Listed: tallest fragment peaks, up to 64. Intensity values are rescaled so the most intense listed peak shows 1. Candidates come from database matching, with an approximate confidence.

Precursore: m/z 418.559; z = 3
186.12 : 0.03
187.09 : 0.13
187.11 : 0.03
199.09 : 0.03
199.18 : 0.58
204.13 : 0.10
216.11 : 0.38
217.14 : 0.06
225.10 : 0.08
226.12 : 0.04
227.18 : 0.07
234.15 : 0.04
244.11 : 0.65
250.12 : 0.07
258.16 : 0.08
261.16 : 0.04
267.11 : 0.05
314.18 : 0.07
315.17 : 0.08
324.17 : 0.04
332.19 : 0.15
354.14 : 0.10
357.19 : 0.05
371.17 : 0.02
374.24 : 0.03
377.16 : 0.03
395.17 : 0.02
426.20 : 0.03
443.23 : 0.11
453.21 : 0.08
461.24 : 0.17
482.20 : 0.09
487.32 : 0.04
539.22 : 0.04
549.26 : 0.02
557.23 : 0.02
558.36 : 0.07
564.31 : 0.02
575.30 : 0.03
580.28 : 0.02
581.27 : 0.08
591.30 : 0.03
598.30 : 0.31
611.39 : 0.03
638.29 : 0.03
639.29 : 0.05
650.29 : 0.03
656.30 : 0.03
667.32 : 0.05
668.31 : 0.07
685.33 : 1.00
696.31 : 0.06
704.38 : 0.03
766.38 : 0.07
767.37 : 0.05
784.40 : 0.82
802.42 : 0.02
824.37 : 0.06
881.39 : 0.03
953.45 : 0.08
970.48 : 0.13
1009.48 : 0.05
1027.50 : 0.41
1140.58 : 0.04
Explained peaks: 685.33 (y6) | 784.40 (y7) | 244.11 (internal-GW) | 199.18 (a2) | 1027.50 (y9) | 216.11 (internal-GW-CO) | 598.30 (y5) | 461.24 (y4) | 332.19 (y3) | 970.48 (y8) | 443.23 (y4-H2O) | 204.13 (y2) | 354.14 (internal-SHE) | 482.20 (internal-SHEQ) | 225.10 (internal-SH) | 453.21 (internal-VSHE) | 315.17 (y3-NH3) | 581.27 (y5-NH3) | 953.45 (y8-NH3) | 227.18 (b2) | 668.31 (y6-NH3) | 766.38 (y7-H2O) | 314.18 (y3-H2O) | 667.32 (y6-H2O) | 357.19 (internal-IGW) | 767.37 (y7-NH3) | 267.11 (internal-HE) | 1009.48 (y9-H2O) | 1140.58 (y10) | 324.17 (internal-VSH) | 187.11 (y2-NH3) | 186.12 (y2-H2O) | 377.16 (internal-HEQ-H2O) | 580.28 (y5-H2O) | 395.17 (internal-HEQ)
First choice: IIGWVSHEQGK
Match probability: 99%
PTMs: none; Elemental formula: C57H88N16O16; Explained intensity: 84%; Backbone bonds with an ion: 9 of 10; Protein match: DNA-directed RNA polymerase I subunit RPA135 (RPA135, P22138); Location: 592-602

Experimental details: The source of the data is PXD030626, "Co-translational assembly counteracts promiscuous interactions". Species: Saccharomyces cerevisiae. Digestion protease: trypsin. Tandem mass spectra were obtained on Orbitrap Fusion Lumos. Peaks come from MaxQuant's processed lists, in which most multiply charged fragments are given as 1+.